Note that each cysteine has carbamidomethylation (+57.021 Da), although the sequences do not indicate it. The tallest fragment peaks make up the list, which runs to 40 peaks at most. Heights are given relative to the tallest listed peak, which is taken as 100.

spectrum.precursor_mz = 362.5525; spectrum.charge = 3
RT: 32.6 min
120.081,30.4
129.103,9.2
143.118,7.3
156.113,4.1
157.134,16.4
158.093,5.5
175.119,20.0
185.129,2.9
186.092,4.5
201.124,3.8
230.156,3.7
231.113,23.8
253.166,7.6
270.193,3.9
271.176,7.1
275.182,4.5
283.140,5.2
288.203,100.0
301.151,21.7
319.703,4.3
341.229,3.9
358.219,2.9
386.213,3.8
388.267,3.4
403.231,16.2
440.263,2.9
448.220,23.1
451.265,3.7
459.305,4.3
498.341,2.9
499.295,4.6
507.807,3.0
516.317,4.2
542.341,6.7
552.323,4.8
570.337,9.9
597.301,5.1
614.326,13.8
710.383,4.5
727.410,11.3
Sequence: ALRTQLDLR (prob. 0.99)
Calculated mass: 1084.6353 Da | Share of listed intensity explained: 53% | Source protein: Phospholipid transfer protein (PLTP, P55058) | Protein positions: 383-391 | Species: Homo sapiens | Precursor neutral mass: 1084.636 Da | Order not fixed by the main ion series: T4-Q5
Marked peaks:
ion	m/z
a2	157.13
y1-NH3	158.09
y1	175.12
b2	185.13
y2-H2O	270.19
y2-NH3	271.18
y2	288.20
b3	341.23
internal RTQ	386.21
y3	403.23
y7++	451.27
y8++	507.81
y4	516.32
a5	542.34
b5-H2O	552.32
b5	570.34
y6-H2O	727.41

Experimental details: This sample is of Homo sapiens origin. Proteolysis: trypsin. Fragmented using HCD.